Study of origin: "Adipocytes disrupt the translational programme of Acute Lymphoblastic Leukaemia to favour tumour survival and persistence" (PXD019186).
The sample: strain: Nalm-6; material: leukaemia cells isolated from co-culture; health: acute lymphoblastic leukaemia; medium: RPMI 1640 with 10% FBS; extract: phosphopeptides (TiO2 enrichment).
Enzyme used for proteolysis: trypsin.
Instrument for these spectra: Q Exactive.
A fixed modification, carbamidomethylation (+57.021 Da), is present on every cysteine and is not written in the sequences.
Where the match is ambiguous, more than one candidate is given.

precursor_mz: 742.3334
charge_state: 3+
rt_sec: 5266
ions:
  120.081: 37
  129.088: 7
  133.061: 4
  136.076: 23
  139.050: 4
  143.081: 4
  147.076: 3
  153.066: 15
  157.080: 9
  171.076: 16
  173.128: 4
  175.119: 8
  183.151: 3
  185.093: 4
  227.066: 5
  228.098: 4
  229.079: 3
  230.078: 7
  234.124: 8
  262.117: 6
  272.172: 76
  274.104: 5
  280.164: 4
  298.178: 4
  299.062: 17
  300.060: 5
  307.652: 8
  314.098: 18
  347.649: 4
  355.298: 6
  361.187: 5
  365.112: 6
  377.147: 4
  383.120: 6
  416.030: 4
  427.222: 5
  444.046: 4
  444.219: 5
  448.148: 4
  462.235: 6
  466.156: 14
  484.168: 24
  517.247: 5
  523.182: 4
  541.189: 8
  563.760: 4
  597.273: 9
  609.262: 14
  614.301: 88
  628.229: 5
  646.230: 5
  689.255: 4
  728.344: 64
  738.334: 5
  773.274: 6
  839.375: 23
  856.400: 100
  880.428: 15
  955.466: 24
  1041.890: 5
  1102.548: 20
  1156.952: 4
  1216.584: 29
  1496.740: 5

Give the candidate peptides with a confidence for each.
(pyro)-QDSSTGSYSINFVQNPNNNR (confident)

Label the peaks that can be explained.
120.081  imm(F)
136.076  imm(Y)
175.119  y_1
227.066  b_2
234.124  int(NF-CO)
262.117  int(NF)
307.652  y_5++
314.098  b_3
361.187  int(NFV)
383.120  b_4-H2O
462.235  int(SINF)
484.168  b_5-H2O
517.247  y_4
541.189  b_6-H2O
597.273  y_5-NH3
614.301  y_5
628.229  b_7-H2O
646.230  b_7
728.344  y_6
839.375  y_7-NH3
856.400  y_7
955.466  y_8
1102.548  y_9
1216.584  y_10

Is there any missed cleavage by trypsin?
No missed cleavages.

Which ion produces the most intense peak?
That peak, m/z 856.400, is y_7: the last 7 residues (QNPNNNR), charge 1+.

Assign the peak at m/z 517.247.
The ion y_4 accounts for m/z 517.247: the last 4 residues (NNNR), charge 1+.